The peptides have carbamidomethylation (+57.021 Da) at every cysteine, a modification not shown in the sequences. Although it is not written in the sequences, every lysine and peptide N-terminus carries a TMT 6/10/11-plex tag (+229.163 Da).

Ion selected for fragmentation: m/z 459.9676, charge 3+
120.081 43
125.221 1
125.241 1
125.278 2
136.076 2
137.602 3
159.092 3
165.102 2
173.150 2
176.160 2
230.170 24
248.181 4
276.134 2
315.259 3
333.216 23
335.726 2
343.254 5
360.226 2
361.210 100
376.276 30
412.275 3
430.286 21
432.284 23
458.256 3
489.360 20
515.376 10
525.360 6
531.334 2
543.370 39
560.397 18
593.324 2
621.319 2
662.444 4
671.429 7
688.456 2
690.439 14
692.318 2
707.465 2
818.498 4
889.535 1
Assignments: y1 +K 376.276, y2 +L 489.360, y3 +A 560.397, y4 +Q 688.456, b1 +I 343.254, b2 +S 430.286, b3 +L 543.370, b4 +F 690.439, b5 +Q 818.498, b6 +A 889.535, y4-17 671.429, b2-18 412.275, b3-18 525.360, a1 315.259, a3 515.376, a4 662.444, int FQ 276.134, immonium F 120.081, whole tag 230.170
Peptide: ISLFQALK - confident
Calculated mass: 1376.8797 Da | Precursor error: +0.9 ppm | Explained intensity: 58% | Bond coverage: 7 of 7 | Protein match: Epiplakin (A0A8C5CCK4) | Taxon: Gadus morhua | Residues whose order the peaks leave open: none

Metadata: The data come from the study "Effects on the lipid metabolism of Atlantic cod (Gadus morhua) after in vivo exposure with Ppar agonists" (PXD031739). Source organism: Gadus morhua. Juvenile male Atlantic cod were injected with the Ppar agonists WY-14,643 or GW501516 at low and high dose, or with solvent control. Liver proteomics with TMT 10-plex labelling was used to study effects on lipid metabolism. Peptides were generated by digestion with trypsin. Peptides were fragmented with HCD and the spectra were recorded on Q Exactive.